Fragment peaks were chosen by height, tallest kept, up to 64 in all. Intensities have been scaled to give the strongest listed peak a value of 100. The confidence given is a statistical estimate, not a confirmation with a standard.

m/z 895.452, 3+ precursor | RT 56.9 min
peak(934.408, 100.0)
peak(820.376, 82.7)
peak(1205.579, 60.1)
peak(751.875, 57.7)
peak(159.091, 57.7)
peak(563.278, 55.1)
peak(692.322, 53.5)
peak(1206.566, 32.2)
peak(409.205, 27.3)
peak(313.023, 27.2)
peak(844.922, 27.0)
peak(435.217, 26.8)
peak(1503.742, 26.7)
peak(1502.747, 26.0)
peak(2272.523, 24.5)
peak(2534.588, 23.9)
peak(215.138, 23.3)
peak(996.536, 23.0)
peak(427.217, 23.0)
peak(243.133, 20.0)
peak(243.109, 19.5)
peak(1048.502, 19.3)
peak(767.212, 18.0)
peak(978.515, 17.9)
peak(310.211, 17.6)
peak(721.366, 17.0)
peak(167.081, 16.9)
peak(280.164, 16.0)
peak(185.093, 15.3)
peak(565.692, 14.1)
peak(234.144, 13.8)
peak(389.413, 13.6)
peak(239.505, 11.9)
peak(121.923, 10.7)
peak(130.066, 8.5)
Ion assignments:
- immonium W, 159.091
- internal PS-18, 167.081
- internal PS, 185.093
- a2, 215.138
- y2, 234.144
- internal NQ, 243.109
- b2, 243.133
- internal PLV, 310.211
- b4-18, 427.217
- y4, 435.217
- y6, 563.278
- y7, 692.322
- y16^2+, 751.875
- y9, 820.376
- y17^2+, 844.922
- y10, 934.408
- b9-18, 978.515
- b9, 996.536
- y13, 1205.579
- y16, 1502.747
- y16 iso1, 1503.742
Match: ELTTPLVNQWPSLGTLNGAEGASNSK, probability 90%
Theoretical neutral mass: 2683.3453 Da; Intensity explained: 74%; Backbone bonds with an ion: 10 of 25; Protein match: RUN domain-containing protein 3A (RUNDC3A, Q59EK9); Stretches of unproven order: E1-L2, T3-Q9, P11-L13, G14-L16, G18-A19, G21-A22, S23-N24, S25-K26

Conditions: Organism: Homo sapiens. Digestion: trypsin. Which fragmentation method? HCD.